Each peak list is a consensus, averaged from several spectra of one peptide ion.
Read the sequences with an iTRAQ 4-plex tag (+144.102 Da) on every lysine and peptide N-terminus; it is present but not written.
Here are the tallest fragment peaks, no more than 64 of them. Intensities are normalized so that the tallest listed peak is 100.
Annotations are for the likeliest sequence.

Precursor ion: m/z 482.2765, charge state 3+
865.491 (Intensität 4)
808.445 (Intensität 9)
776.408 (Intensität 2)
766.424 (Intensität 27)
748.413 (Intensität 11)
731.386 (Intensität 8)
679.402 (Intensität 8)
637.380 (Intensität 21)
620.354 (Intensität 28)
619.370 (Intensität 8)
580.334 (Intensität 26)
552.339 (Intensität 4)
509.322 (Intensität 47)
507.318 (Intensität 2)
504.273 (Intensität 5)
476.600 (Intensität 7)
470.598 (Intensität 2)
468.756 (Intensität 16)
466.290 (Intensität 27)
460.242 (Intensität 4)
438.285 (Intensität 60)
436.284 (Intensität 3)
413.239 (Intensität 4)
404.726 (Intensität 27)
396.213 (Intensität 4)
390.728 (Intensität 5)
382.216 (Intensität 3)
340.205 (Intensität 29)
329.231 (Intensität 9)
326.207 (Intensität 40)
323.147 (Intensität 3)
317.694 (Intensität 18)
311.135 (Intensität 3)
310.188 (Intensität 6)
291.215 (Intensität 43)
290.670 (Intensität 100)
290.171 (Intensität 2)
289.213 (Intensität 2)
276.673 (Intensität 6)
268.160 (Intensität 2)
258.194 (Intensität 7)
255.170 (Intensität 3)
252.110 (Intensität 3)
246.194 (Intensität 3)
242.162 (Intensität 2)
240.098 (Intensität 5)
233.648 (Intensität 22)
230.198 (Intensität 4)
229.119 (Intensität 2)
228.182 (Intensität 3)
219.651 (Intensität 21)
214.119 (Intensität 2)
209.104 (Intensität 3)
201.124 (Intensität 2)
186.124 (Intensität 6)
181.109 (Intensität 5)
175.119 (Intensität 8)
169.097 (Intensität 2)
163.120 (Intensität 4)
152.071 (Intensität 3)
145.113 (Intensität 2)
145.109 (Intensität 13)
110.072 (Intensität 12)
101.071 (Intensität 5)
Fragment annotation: 291.215 [y1]; 438.285 [y2]; 509.322 [y3]; 637.380 [y4]; 766.424 [y5]; 865.491 [y6]; 258.194 [b1]; 329.231 [b2]; 466.290 [b3]; 233.648 [b3++]; 580.334 [b4]; 290.670 [b4++]; 679.402 [b5]; 340.205 [b5++]; 808.445 [b6]; 404.726 [b6++]; 468.756 [b7++]; 504.273 [b8++]; 619.370 [y4-H2O]; 620.354 [y4-NH3]; 748.413 [y5-H2O]; 396.213 [b6-NH3++]; 460.242 [b7-NH3++]; 230.198 [a1]; 552.339 [a4]; 476.600 [prec-NH3+++]; 181.109 [int(AH-CO)]; 186.124 [int(NV-CO)]; 201.124 [int(VE-CO)]; 209.104 [int(AH)]; 214.119 [int(NV)]; 229.119 [int(VE)]; 252.110 [int(HN)]; 323.147 [int(AHN)]; 101.071 [imm. Q]; 110.072 [imm. H]; 145.109 [intact tag]
Best hit: IAHNVEQAFK - 99%
Modifications: only the fixed ones
Intensity explained: 79%
Bond coverage: 9 of 9

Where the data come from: Material from Plasmodium falciparum was analysed. Method used for fragmentation: HCD.